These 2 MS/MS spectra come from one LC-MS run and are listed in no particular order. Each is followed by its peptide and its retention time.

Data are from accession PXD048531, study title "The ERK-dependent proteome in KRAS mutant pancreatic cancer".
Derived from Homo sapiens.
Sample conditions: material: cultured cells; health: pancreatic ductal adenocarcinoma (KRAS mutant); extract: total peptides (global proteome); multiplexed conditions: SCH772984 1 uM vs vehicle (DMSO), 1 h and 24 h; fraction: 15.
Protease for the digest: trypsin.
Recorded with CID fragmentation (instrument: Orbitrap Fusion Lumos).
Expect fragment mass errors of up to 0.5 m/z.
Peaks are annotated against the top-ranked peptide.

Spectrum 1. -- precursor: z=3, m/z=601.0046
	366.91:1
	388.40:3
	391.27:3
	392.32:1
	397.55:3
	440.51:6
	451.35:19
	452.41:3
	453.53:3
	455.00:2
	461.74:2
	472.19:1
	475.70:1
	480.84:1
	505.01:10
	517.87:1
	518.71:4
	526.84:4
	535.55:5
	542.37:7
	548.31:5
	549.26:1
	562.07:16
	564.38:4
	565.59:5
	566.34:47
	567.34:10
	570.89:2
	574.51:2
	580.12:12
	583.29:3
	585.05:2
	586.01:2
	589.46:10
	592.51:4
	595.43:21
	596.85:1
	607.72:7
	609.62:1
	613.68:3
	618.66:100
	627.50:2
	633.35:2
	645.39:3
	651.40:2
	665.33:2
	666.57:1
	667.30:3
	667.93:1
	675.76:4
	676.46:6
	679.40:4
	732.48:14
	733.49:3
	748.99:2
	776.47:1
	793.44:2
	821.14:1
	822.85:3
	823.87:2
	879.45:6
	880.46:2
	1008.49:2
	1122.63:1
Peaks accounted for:
451.35  y1
452.41  y1 M+1
505.01  b6^2+
548.31  y2-H2O
549.26  y2-H2O M+1
562.07  b7^2+
566.34  y2
567.34  y2 M+1
595.43  parent-H2O^3+
618.66  b8^2+
633.35  b3
679.40  y3
732.48  b4
733.49  b4 M+1
879.45  b5
880.46  b5 M+1
1008.49  b6
Peptide candidates:
#1 [+304.2071]-QEAVFENLDK[+304.2071] [confident, 99%]
RT (min): 71.4

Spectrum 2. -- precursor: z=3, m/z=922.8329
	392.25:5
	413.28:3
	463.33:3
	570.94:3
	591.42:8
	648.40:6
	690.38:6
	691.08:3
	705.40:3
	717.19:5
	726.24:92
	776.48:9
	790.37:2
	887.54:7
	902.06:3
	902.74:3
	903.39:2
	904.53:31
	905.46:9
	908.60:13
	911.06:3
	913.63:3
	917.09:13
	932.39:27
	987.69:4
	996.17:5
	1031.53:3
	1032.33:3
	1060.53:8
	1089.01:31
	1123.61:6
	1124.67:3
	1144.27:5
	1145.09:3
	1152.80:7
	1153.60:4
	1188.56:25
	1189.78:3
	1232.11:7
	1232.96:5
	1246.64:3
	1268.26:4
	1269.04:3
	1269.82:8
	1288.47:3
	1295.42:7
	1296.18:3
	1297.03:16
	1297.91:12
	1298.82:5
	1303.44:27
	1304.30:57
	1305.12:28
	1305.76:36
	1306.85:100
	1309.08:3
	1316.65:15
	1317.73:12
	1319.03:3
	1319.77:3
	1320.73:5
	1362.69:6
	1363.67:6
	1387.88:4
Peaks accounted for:
392.25  b1
463.33  b2
570.94  y10^2+
591.42  b3
648.40  b4
690.38  y13^2+
705.40  b5
726.24  y14^2+ or y22^3+
776.48  b6
904.53  b7
905.46  b7 M+1
917.09  parent-H2O^3+
932.39  y18^2+
996.17  y19^2+
1060.53  y21^2+ or a9
1089.01  y22^2+
1152.80  y23^2+
1188.56  y24^2+
1297.03  b24^2+
1316.65  b11
1317.73  b11 M+1
1387.88  b12
Peptide candidates:
#1 [+304.2071]-SAQGGAQPSVEAPAAPRPTATQLTR [confident, 99%]
RT (min): 45.3